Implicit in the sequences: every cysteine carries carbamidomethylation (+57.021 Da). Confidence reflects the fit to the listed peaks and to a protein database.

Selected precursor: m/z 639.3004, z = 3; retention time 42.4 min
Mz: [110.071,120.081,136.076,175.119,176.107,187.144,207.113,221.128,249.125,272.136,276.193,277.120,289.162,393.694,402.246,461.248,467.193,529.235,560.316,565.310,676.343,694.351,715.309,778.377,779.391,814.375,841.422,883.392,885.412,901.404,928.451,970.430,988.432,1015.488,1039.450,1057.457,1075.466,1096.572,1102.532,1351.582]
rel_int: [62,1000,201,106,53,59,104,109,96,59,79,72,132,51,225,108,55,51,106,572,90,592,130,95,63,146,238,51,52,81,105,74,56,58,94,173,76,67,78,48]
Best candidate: FTVDHDVSSSFEYLNR
ID confidence: 0.99
Modified residues: none
Matched intensity: 84%
Backbone bonds with an ion: 11 of 15
Neutral mass: 1914.879 Da
Explained peaks: imm H (110.071); imm F (120.081); imm Y (136.076); y1 (175.119); a2 (221.128); b2 (249.125); y2-NH3 (272.136); int(FE) (277.120); y2 (289.162); y3 (402.246); int(VDHD) (467.193); b10-H2O²⁺ (529.235); y4 (565.310); y5-H2O (676.343); y5 (694.351); b6 (715.309); b7 (814.375); y6 (841.422); b8-H2O (883.392); b8 (901.404); y7 (928.451); b9-H2O (970.430); b9 (988.432); y8 (1015.488); b10-H2O (1057.457); b10 (1075.466); y9 (1102.532); b12 (1351.582)

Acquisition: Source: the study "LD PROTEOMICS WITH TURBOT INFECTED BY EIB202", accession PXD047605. Species sampled: Scophthalmus maximus. Conditions of this sample: material: liver lipid droplets; time: 48 hours post-injection; treatment: PBS injection (control). Digestion: trypsin. Recorded with HCD fragmentation (instrument: Q Exactive HF).